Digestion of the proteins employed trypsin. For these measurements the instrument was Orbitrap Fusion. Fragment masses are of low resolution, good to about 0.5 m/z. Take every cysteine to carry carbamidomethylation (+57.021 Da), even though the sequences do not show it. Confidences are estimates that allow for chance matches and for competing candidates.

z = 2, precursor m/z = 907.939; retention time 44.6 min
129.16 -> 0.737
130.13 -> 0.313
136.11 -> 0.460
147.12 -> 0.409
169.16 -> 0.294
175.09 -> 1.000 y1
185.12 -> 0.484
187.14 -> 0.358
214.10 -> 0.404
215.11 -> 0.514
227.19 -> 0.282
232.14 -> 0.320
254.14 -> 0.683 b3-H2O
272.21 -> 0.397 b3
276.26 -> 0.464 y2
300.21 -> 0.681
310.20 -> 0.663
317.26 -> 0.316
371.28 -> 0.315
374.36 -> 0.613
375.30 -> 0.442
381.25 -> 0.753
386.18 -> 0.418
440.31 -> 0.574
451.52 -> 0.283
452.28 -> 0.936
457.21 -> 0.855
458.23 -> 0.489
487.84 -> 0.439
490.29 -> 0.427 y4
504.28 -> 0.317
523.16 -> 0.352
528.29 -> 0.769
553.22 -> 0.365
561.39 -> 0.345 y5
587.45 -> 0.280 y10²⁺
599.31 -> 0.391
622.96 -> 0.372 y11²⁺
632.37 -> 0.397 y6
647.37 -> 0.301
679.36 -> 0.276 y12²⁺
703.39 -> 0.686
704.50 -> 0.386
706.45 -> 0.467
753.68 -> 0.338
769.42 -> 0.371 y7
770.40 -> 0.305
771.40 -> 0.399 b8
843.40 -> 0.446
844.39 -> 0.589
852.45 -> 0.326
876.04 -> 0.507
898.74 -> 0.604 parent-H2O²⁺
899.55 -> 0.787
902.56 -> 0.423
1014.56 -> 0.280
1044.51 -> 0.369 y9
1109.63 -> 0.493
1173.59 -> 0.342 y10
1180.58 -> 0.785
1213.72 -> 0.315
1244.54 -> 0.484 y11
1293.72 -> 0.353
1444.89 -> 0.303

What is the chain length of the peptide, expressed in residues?
17 residues long.

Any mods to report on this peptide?
Yes, the peptide carries oxidation on M10.

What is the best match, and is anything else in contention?
GTLADIAEQM(ox)HAADVTR - 0.99

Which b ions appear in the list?
b3 and b8.

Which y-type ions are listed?
y1, y2, y4, y5, y6, y7, y9, y10, y11 and y12.

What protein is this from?
Precorrin-4 C11-methyltransferase (cobM, A0QZ30), residues 204 to 220.